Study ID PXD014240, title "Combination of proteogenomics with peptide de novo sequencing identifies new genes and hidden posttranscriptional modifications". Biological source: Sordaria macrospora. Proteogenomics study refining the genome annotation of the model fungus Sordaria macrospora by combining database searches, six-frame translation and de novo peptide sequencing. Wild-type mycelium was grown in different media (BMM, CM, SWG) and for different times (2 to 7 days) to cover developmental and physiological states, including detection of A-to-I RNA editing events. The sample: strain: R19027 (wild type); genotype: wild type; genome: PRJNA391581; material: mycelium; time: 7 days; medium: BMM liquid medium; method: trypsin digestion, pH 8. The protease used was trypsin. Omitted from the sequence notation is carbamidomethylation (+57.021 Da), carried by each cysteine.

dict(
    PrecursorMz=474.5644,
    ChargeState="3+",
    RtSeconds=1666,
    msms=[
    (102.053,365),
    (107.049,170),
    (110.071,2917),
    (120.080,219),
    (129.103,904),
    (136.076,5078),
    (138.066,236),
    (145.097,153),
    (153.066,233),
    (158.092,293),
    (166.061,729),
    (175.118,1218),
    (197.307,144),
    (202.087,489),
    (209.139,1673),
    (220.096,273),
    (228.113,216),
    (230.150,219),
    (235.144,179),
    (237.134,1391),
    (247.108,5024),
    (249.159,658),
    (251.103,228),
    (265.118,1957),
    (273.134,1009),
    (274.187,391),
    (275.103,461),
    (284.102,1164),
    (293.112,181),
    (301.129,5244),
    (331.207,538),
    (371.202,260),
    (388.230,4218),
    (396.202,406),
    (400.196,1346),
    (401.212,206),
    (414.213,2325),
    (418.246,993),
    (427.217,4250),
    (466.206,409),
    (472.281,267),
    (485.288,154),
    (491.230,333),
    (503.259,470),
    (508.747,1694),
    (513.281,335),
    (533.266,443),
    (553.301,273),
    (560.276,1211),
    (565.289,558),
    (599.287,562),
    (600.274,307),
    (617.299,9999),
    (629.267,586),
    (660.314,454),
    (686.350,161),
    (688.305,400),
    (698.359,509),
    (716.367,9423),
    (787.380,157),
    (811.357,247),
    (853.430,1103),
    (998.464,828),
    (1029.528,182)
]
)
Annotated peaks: y1 = 175.118, y2 = 274.187, y3 = 331.207, y4 = 388.230, y5 = 503.259, y6 = 560.276, y7 = 617.299, y8 = 716.367, y9 = 853.430, y9++ = 427.217, y10++ = 508.747, y11++ = 565.289, b2 = 293.112, y1-NH3 = 158.092, y4-NH3 = 371.202, y7-H2O = 599.287, y7-NH3 = 600.274, y8-H2O = 698.359, b2-H2O = 275.103, b5-H2O = 688.305, b6-H2O = 787.380, a2 = 265.118, int HV-CO = 209.139, int HV = 237.134, int YH-CO = 273.134, int YH = 301.129, int YHV = 400.196, int LYH = 414.213, int LYHV = 513.281, Imm-H = 110.071, Imm-Y = 136.076
Candidate peptides:
1) EYLYHVGGDGGVR (confident)
Elemental formula: C63H92N18O20
Share of listed intensity explained: 78%
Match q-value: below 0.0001
Protein match: Elongator complex protein 6 (SMACR_05411, A0A8S8ZNH0)
Position in protein: 364-376
Species: Sordaria macrospora
Measured neutral mass: 1420.671 Da
Order not fixed by the main ion series: E1-Y2